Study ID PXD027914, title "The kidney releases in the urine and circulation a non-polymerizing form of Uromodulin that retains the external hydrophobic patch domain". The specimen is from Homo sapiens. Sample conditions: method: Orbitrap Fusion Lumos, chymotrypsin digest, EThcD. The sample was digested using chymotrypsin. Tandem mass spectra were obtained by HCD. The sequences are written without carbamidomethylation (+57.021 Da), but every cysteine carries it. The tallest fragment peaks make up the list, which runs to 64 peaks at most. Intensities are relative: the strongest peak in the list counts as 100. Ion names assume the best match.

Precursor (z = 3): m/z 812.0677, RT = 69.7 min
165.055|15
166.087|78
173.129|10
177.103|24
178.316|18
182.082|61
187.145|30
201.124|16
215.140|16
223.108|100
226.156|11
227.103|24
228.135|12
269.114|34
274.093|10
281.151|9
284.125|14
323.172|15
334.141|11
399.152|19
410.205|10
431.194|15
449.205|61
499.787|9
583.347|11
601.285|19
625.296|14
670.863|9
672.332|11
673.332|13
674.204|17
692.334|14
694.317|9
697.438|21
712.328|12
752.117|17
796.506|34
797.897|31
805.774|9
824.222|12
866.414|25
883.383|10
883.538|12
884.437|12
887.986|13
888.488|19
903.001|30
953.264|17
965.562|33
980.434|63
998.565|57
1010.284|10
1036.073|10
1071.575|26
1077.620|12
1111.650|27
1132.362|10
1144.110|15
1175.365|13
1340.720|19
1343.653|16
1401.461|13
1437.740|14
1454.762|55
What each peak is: y1 +Y 182.082 | y2 +S 269.114 | y8 883.383 | y9 +P 980.434 | b2 +TI 215.140 | b6 697.438 | b7 +V 796.506 | b8 +S 883.538 | b9 +D 998.565 | b9²⁺ 499.787 | b10 +I 1111.650 | b12 +ND 1340.720 | b12²⁺ 670.863 | b13 +N 1454.762 | b13-NH3 1437.740 | a2 187.145 | PPQ internal 323.172 | PPQS internal 410.205 | PPQSSQ internal 625.296
Proposed sequence: TIVRVQVSDINDNPPQSSQSSY
Match probability: 99%
PTMs: none
Molecular formula: C102H164N30O39
Monoisotopic mass: 2433.1772 Da
Precursor error: +1.7 ppm
Matched intensity: 36%
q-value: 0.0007
Protein match: Protocadherin gamma-C3 (PCDHGC3, Q9UN70)
Protein positions: 441-462
Observed mass: 2433.181 Da
Residues the ladder does not order: T1-I2, V3-Q6, N11-D12, P15-S20